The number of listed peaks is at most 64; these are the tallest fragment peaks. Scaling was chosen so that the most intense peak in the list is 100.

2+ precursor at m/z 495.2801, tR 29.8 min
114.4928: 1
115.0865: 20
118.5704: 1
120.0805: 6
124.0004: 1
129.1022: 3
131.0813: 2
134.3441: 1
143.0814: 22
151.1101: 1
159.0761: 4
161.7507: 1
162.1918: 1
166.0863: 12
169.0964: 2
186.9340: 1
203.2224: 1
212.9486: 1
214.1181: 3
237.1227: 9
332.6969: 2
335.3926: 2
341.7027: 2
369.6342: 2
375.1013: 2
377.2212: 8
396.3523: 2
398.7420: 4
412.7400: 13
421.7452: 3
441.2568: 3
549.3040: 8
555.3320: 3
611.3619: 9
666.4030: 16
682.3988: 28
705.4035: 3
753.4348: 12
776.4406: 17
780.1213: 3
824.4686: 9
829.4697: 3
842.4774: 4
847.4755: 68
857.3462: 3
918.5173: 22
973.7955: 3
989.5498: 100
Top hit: AAAARPKSAF
How sure: confident, 99%
Modified residues: none
Formula: C44H72N14O12
Explained intensity: 80%
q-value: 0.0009
Source protein: Melanoma-associated antigen D1 (MAGED1, Q9Y5V3)
Peak assignments: 166.0863 (y1) | 237.1227 (y2) | 549.3040 (y5) | 705.4035 (y6) | 776.4406 (y7) | 847.4755 (y8) | 918.5173 (y9) | 143.0814 (b2) | 214.1181 (b3) | 441.2568 (b5) | 666.4030 (b7) | 753.4348 (b8) | 377.2212 (b8^2+) | 824.4686 (b9) | 412.7400 (b9^2+) | 829.4697 (y8-H2O) | 115.0865 (a2) | 989.5498 (prec) | 131.0813 (SA-CO internal) | 159.0761 (SA internal) | 120.0805 (immonium F)

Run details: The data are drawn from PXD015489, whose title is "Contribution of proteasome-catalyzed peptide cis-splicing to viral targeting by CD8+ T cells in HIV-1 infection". Species of origin: Homo sapiens. Sample conditions: strain: CD4.221 HLA-C*03:03 transfectant; material: B cell line cells; treatment: HIV-1 NL4-3 infection; extract: HLA class I-bound peptides (W6/32 immunoprecipitation). Proteolytic digestion was not part of the sample preparation. Spectrometer: Orbitrap Fusion Lumos.